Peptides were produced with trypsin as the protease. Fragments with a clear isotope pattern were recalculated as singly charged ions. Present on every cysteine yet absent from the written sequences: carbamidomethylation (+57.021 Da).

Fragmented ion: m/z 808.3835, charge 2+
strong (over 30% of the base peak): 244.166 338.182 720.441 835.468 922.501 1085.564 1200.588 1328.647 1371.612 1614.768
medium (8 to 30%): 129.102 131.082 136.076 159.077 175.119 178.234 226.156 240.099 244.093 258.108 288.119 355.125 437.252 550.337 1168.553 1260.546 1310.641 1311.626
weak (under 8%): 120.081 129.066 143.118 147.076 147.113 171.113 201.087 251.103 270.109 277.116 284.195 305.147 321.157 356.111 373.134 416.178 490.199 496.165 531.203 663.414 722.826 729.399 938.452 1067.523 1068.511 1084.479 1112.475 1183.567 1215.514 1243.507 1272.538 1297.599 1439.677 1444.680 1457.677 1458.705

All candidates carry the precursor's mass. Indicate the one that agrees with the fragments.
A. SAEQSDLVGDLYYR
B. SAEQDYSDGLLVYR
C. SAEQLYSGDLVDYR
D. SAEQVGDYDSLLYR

The answer is SAEQDYSDGLLVYR, option B. Matched fragment ions of the b and y series: 8 for A, 16 for B, 8 for C and 8 for D.

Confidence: 99%
Peak identities: y1 175.119, y2 338.182, y3 437.252, y4 550.337, y5 663.414, y6 720.441, y7 835.468, y8 922.501, y9 1085.564, y10 1200.588, y11 1328.647, y12 1457.677, b2 159.077, b3 288.119, b4 416.178, b5 531.203, y2-NH3 321.157, y10-NH3 1183.567, y11-H2O 1310.641, y11-NH3 1311.626, y12-H2O 1439.677, b3-H2O 270.109, a2 131.082, int GL-CO 143.118, int GL 171.113, int AE 201.087, int EQ-H2O 240.099, int QD 244.093, int YS 251.103, int EQ 258.108, int GLL 284.195, int EQD-H2O 355.125, int EQD 373.134, immonium Y 136.076